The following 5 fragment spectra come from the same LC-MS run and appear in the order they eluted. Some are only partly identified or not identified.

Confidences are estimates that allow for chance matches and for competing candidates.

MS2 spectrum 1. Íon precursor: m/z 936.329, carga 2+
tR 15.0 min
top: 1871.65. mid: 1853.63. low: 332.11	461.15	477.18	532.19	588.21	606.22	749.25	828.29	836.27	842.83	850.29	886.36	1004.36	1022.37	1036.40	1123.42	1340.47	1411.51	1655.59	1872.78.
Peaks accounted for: 477.18: y3 +SY(+79.97)K | 606.22: y4 +E | 850.29: y6 +DE | 1036.40: y8 +SV | 1123.42: y9 +S | 1340.47: y11 +GC(+57.02) | 1411.51: y12 +A | 1655.59: y14 +DE | 828.29: y14(2+) | 332.11: b3 +SED | 461.15: b4 +E | 532.19: b5 +A | 749.25: b7 +GC(+57.02) | 836.27: b8 +S | 1022.37: b10 +SV | 588.21: y4-H2O | 1004.36: b10-H2O | 1871.65: precursor
Peptide call: SEDEAGC(+57.02)SSVDEESY(+79.97)K (prob. 98%)
Modified residues: carbamidomethylation on C7 and phosphorylation on Y15
Monoisotopic mass: 1870.6452 Da
Cleavages seen: 9 of 15
Protein match: Arginine/serine-rich coiled-coil protein 2 (RSRC2, Q7L4I2)
Neutral mass: 1870.643 Da

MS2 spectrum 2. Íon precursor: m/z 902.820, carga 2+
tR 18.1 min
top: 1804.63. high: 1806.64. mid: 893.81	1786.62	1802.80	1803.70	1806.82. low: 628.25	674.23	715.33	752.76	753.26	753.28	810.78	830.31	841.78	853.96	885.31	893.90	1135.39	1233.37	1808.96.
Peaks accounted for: 628.25: y4 | 830.31: y6 +DS | 1233.37: y8 +C(+57.02)Y(+79.97) | 752.76: y11(2+) +GTI | 1135.39: y8-H3PO4 | 893.81: precursor-H2O(2+) | 1804.63: precursor | 753.26: y11(2+)+i
Peptide call: NADGTIC(+57.02)Y(+79.97)DST(+79.97)HYK (prob. 40%); else NADGTIC(+57.02)Y(+79.97)DSTHY(+79.97)K (prob. 20%); else NADGTIC(+57.02)Y(+79.97)DS(+79.97)THYK (prob. 15%); else NADGTIC(+57.02)YDS(+79.97)THY(+79.97)K (prob. 10%)
The doubt is over which residue is modified.
Protein match: Aldo-keto reductase family 1 member A1 (AKR1A1, P14550)
Neutral mass: 1803.625 Da

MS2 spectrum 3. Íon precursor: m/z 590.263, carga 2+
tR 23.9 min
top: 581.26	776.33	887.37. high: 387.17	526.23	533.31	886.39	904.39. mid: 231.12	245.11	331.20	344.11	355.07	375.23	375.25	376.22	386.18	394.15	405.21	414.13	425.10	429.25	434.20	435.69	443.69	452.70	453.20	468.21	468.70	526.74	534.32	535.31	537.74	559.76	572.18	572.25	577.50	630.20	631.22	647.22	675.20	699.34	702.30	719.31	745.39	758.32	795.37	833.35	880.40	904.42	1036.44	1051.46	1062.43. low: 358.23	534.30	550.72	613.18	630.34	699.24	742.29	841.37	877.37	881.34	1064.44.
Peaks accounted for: 375.23: y3 +SLR | 533.31: y5 +SA | 776.33: y6 +Y(+79.97) | 904.39: y7 +Q | 452.70: y7(2+) | 1051.46: y8 +F | 526.23: y8(2+) | 647.22: b4 | 429.25: y4-NH3 | 758.32: y6-H2O | 886.39: y7-H2O | 887.37: y7-NH3 | 443.69: y7-H2O(2+) | 386.18: b3-H2O | 387.17: b3-NH3 | 630.20: b4-NH3 | 581.26: precursor-H2O(2+) | 453.20: y7(2+)+i
Peptide call: QFQY(+79.97)SASLR (prob. 99%)
Modified residues: phosphorylation on Y4
Monoisotopic mass: 1178.5121 Da
Cleavages seen: 5 of 8
Protein match: Zinc finger and BTB domain-containing protein 11 (ZBTB11, O95625)
Neutral mass: 1178.511 Da

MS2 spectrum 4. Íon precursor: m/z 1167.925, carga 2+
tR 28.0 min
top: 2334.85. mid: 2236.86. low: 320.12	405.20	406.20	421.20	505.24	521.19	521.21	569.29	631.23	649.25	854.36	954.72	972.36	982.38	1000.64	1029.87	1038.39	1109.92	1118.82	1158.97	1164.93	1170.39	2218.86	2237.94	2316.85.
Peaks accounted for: 405.20: y3 +EEK | 972.36: y17(2+) | 1029.87: y18(2+) +D | 521.19: b4 | 649.25: b6 +GA | 982.38: b9 +GFE | 631.23: b6-H2O | 2334.85: precursor
Peptide call: FEDEGAGFEESSETGDY(+79.97)EEK (prob. 30%); else FEDEGAGFEES(+79.97)SETGDYEEK (prob. 25%); else FEDEGAGFEESS(+79.97)ETGDYEEK (prob. 20%); else FEDEGAGFEESSET(+79.97)GDYEEK (prob. 10%)
The doubt is over which residue is modified.
Protein match: Microtubule-associated protein 1B (MAP1B, P46821)
Neutral mass: 2333.835 Da

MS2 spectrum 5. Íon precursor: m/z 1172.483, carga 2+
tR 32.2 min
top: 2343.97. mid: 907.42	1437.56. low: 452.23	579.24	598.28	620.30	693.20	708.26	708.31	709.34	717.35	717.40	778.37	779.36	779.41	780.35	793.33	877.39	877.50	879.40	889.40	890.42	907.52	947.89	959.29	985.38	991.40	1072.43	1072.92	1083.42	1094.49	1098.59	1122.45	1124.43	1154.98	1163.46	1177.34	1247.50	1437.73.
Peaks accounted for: 877.39: y7 | 1437.56: y11 | 1072.43: y17(2+) | 708.31: b6 | 779.36: b7 +A | 907.42: b8 +Q | 1247.50: b10 +PY(+79.97) | 889.40: b8-H2O | 2343.97: precursor
Peptide call: TVYSQEAQPY(+79.97)GYC(+57.02)PENVMK (prob. 85%)
Modified residues: phosphorylation on Y10 and carbamidomethylation on C13
Monoisotopic mass: 2342.9589 Da
Cleavages seen: 6 of 18
Protein match: InaD-like protein (PATJ, Q8NI35)
Neutral mass: 2342.951 Da

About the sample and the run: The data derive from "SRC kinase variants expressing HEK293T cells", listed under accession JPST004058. The sample was taken from Homo sapiens. Recorded for this sample: strain: HEK293T; material: cell lysate; extract: TiO2 phosphopeptide enrichment. Enzyme used for proteolysis: trypsin.